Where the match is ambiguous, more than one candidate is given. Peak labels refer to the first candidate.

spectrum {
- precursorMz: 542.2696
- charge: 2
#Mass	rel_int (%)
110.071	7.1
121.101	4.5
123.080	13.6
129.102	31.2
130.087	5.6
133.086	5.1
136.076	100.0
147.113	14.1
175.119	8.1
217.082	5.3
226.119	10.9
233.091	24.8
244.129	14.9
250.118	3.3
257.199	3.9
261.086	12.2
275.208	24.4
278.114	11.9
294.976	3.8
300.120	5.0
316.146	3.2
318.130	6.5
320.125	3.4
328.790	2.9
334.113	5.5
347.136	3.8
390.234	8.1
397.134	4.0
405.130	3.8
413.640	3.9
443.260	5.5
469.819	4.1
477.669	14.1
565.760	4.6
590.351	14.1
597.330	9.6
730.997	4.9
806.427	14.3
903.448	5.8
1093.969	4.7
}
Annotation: 129.102 y1-H2O; 130.087 y1-NH3; 136.076 imm Y; 147.113 y1; 217.082 internal-SE; 244.129 internal-DK; 250.118 a2; 257.199 y2-H2O; 261.086 b2-NH3; 275.208 y2; 278.114 b2; 300.120 internal-SET-H2O; 318.130 internal-SET; 347.136 b3-H2O; 390.234 y3; 590.351 y5; 806.427 y7; 903.448 y8-NH3
Best candidate: YNSETVDKK (confidence 0.99)
Formula: C46H74N12O18
Explained intensity: 65%
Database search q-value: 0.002
Source protein: Nardilysin (Nrdc, Q8BHG1)
Protein positions: 997-1005
Protein's organism: Mus musculus
Measured neutral mass: 1082.525 Da

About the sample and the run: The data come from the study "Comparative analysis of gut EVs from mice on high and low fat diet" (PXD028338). The sample derives from Mus musculus. The sample: material: small intestine-derived extracellular vesicles; treatment: high-fat diet; extract: ultracentrifugation and sucrose cushion EV pellet. Protein digestion was performed with trypsin. The peptides were measured on Q Exactive HF.